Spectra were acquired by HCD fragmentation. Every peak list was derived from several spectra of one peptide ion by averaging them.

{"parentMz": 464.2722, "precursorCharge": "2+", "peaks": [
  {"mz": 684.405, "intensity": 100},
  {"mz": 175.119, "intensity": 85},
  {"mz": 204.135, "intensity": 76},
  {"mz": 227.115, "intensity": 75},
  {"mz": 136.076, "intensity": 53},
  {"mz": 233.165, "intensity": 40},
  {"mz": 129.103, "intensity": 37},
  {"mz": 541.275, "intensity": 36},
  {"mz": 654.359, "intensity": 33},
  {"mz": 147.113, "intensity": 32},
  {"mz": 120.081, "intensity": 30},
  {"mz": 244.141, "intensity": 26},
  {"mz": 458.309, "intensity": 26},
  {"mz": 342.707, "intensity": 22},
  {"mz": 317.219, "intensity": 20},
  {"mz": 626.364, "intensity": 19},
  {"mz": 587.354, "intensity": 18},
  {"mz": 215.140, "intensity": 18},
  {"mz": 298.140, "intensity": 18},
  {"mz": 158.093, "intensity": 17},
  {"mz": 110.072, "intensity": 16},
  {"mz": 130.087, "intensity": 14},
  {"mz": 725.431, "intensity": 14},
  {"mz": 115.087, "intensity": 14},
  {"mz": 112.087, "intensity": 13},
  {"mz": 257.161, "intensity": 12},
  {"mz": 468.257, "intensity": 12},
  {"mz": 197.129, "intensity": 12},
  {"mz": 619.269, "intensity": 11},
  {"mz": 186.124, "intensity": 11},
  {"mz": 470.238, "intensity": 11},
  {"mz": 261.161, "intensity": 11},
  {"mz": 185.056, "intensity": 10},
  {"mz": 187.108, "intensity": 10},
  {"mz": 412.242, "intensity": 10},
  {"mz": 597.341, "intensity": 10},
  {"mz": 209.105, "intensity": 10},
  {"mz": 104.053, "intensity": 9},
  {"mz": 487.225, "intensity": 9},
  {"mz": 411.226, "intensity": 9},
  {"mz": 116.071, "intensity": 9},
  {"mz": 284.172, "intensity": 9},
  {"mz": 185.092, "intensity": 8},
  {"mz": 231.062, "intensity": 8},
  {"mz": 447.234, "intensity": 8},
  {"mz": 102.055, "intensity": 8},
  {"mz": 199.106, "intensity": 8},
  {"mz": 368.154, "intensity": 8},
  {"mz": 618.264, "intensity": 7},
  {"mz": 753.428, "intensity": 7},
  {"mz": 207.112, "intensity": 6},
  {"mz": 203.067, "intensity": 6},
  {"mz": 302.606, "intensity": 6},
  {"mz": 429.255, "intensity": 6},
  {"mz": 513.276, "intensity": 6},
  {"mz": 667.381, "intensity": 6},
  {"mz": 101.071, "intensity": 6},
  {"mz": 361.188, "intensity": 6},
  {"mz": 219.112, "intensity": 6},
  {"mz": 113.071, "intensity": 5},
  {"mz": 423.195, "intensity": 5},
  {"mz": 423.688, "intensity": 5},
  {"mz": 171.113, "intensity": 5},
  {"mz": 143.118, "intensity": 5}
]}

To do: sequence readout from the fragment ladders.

Neutral mass 926.530 Da (precursor m/z 464.2722, 2+).

y ladder as read from the C-terminus, with water plus a proton (19.018) as the base:
y1 175.119: +156.101 = R
y(n) 458.309: +283.190 = a gap, not read here
y(n) 587.354: +129.045 = E
y(n) 684.405: +97.051 = P
Last y ion to whole peptide (MH+): 243.13 = a gap, perhaps D + K, or R + S

b series, N-terminal end first, starting from the mass of a proton (1.007):
b2 244.141: +243.134 = a gap, perhaps D + K, or R + S
b4 470.238: +226.097 = a gap, perhaps E + P
b5 541.275: +71.037 = A
b6 654.359: +113.084 = L/I
b7 753.428: +99.069 = V
Interval from the last b ion to the full peptide (MH+ less H2O): 156.10 = R

These steps get as far as [243.134]PEALVR, leaving the gaps open. L stands for leucine or isoleucine, which have the same mass.

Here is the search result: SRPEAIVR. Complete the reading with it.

243.134 Da is SR, whose residues add up to 243.133.
Peptide mass: 926.530 Da (calculated).

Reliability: firm, 99%
Assignments: 102.055 immonium E, 112.087 immonium R-NH3, 158.093 y1-NH3, 175.119 y1, 227.115 b2-NH3, 244.141 b2, 257.161 y2-NH3, 298.140 internal PEA, 342.707 y6^2, 411.226 internal PEAI, 412.242 y7-NH3^2, 458.309 y4, 470.238 b4, 513.276 a5, 541.275 b5, 587.354 y5, 626.364 a6, 654.359 b6, 667.381 y6-NH3, 684.405 y6, 725.431 a7, 753.428 b7